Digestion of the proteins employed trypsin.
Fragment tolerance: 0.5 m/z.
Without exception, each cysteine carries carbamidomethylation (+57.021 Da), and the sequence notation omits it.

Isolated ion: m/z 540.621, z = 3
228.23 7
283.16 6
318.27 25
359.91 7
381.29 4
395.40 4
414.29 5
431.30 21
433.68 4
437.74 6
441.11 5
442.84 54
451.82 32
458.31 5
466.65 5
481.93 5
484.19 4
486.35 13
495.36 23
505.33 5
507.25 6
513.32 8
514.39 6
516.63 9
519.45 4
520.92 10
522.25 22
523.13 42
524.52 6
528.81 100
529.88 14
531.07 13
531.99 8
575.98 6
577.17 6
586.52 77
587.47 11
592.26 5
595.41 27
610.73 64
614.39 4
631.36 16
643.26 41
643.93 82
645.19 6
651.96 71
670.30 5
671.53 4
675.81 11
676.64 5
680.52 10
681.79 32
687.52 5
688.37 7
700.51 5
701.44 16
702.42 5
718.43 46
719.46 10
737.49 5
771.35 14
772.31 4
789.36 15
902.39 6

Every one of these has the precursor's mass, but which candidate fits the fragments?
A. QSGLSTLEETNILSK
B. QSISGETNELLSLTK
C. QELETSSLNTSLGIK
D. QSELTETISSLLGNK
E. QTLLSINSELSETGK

D = QSELTETISSLLGNK.

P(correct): 99%
Peak identities:
- 318.27: y3
- 359.91: y7 2+
- 395.40: b7 2+
- 414.29: y4-NH3
- 431.30: y4
- 442.84: b8-H2O 2+
- 451.82: b8 2+
- 486.35: b9-H2O 2+
- 495.36: b9 2+
- 586.52: b11-H2O 2+
- 595.41: b11 2+
- 614.39: y6-NH3
- 631.36: y6
- 651.96: b12 2+
- 670.30: b6-H2O
- 680.52: b13 2+
- 688.37: b6
- 701.44: y7-NH3
- 702.42: y7-NH3 isotope
- 718.43: y7
- 719.46: y7 isotope
- 771.35: b7-H2O
- 789.36: b7
- 902.39: b8